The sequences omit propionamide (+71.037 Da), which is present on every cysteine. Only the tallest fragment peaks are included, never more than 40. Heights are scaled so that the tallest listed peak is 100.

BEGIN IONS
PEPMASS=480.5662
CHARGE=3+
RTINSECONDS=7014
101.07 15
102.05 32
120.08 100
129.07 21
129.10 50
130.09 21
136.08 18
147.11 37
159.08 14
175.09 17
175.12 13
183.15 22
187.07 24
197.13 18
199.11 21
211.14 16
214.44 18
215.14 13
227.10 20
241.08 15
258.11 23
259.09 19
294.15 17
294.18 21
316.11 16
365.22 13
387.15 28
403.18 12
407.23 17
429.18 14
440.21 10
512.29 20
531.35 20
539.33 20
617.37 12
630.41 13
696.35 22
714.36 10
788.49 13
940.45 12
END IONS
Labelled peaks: [(147.11, "y1 +K"), (294.18, "y2 +F"), (365.22, "y3 +A"), (512.29, "y4 +F"), (714.36, "y5 +W(ox)"), (940.45, "y7 +PE"), (129.07, "b2 +AG"), (258.11, "b3 +E"), (387.15, "b4 +E"), (129.10, "y1-H2O"), (130.09, "y1-NH3"), (101.07, "a2"), (316.11, "GEE internal"), (429.18, "PEW(ox) internal"), (102.05, "imm E"), (120.08, "imm F")]
Candidate: AGEEIPEW(ox)FAFK - 90%
PTMs: oxidation on W8 | Calculated monoisotopic mass: 1438.6769 Da | Precursor mass error: -0.1 ppm | Matched intensity: 52% | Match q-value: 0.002 | Protein match: Sulphate adenylyltransferase catalytic domain-containing protein (PANT1444_LOCUS11597, A0A7S0EPR6) | Residues: 171-182 | Precursor neutral mass: 1438.677 Da | Order taken from the database: A1-G2, P6-E7

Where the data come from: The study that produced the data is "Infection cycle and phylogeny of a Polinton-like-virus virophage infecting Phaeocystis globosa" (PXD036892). The study isolates and characterises a virophage (PgVV-14T) that co-infects the alga Phaeocystis globosa together with the giant virus PgV-14T. Proteomics was done on purified viral particles, a virophage-only lysate, and infected versus control cells at early, middle and late infection (4, 6 and 8 h). Experimental condition: method: Q Exactive HF. Protease used: trypsin. Ions fragmented via HCD.